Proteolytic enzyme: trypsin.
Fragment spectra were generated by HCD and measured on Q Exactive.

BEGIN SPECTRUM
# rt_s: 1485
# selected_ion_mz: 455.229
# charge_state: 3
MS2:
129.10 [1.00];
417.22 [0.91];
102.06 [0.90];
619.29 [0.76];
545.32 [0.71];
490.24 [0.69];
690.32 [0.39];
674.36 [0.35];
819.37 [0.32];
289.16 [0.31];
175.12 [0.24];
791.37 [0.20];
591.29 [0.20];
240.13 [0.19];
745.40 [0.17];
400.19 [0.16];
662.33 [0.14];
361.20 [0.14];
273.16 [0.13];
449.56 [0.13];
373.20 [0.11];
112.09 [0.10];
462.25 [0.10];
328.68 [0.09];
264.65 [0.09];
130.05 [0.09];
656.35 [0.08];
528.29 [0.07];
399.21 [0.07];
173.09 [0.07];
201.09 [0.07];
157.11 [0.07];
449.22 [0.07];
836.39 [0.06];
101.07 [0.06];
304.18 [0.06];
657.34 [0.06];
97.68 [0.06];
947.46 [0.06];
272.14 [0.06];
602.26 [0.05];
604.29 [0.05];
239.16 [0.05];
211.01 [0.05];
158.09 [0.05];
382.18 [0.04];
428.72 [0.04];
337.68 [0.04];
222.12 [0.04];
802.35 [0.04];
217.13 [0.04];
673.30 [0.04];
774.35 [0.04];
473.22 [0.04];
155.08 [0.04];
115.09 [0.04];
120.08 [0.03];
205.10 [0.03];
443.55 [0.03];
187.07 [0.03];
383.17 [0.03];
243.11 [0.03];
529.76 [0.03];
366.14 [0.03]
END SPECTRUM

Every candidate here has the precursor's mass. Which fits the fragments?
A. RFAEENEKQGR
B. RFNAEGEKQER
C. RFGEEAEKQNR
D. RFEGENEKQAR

(C)
b and y ions matched to peaks: 3 for A, 3 for B, 17 for C and 7 for D.

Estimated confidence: confident
Assigned peaks: Imm-Q at 101.07 | Imm-E at 102.06 | Imm-R-NH3 at 112.09 | Imm-F at 120.08 | y1-H2O at 157.11 | y1-NH3 at 158.09 | internal EA-CO at 173.09 | y1 at 175.12 | internal GE at 187.07 | internal EA at 201.09 | internal FG at 205.10 | internal QN at 243.11 | y4-NH3++ at 264.65 | y2-NH3 at 272.14 | y4++ at 273.16 | y2 at 289.16 | b2 at 304.18 | y5-H2O++ at 328.68 | y5++ at 337.68 | b3 at 361.20 | y6++ at 373.20 | y3-NH3 at 400.19 | y3 at 417.22 | y7-H2O++ at 428.72 | p-H2O+++ at 449.22 | p-NH3+++ at 449.56 | a4 at 462.25 | b4-NH3 at 473.22 | b4 at 490.24 | y4-NH3 at 528.29 | y4 at 545.32 | a5 at 591.29 | b5-NH3 at 602.26 | y10++ at 604.29 | b5 at 619.29 | y5-H2O at 656.35 | y5-NH3 at 657.34 | a6 at 662.33 | b6-NH3 at 673.30 | y5 at 674.36 | b6 at 690.32 | y6 at 745.40 | a7 at 791.37 | b7 at 819.37 | b8 at 947.46